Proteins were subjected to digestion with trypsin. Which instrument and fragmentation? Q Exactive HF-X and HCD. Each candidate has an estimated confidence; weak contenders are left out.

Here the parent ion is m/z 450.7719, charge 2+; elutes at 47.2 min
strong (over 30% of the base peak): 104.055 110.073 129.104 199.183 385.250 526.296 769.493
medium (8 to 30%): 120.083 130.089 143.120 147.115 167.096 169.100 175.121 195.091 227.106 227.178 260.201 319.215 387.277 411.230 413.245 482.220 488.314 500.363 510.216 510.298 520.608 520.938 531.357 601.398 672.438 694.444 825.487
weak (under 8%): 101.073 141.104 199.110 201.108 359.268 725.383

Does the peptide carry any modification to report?
Negative.

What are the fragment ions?
147.12 = y1+ | 260.20 = y2+ | 359.27 = y3+ | 488.31 = y4+ | 601.40 = y5+ | 672.44 = y6+ | 769.49 = y7+ | 385.25 = y7++ | 129.10 = y1-H2O+ | 130.09 = y1-NH3+ | 201.11 = a2+ | 141.10 = int(PA-CO) | 169.10 = int(PA) | 411.23 = int(PAIE) | 413.25 = int(AIEV) | 510.30 = int(PAIEV) | 104.06 = imm M

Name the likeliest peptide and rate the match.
{"MPAIEVLK": "high, 99%"}
Probably co-isolated: LLQGFGHPEMGHILVR (4+), giving 175.12 = y1+ | 227.18 = b2+ | 387.28 = y3+ | 500.36 = y4+ | 694.44 = y6+ | 825.49 = y7+